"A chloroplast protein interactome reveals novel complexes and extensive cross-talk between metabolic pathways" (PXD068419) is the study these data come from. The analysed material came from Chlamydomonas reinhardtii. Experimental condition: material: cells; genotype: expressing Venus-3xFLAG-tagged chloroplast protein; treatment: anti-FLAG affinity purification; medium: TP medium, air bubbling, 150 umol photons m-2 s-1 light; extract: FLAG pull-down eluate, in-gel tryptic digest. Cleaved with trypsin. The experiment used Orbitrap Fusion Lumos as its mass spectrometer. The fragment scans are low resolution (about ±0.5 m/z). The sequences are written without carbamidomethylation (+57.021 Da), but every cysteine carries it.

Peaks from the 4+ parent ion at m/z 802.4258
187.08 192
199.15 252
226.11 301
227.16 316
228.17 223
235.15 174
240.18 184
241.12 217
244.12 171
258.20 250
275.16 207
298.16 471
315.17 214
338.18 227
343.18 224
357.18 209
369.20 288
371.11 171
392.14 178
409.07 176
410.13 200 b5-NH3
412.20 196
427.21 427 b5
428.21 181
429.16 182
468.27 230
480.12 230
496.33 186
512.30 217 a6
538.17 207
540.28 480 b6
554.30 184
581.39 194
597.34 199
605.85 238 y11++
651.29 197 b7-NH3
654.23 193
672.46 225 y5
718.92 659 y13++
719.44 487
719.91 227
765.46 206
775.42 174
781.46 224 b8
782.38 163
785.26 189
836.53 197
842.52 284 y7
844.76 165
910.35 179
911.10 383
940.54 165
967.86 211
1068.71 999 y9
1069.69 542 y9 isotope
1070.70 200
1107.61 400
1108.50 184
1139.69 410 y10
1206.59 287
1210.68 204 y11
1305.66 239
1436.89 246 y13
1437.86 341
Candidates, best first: {"SGGPQIQIQDVQYVQEPEAAPEAVKQRLK": 0.90}
Modifications: none
Formula: C140H228N40O46
Calculated mass: 3205.6731 Da
Precursor error: +0.3 ppm
Matched intensity: 33%
Bonds covered: 9 of 28
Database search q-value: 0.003
Species: Chlamydomonas reinhardtii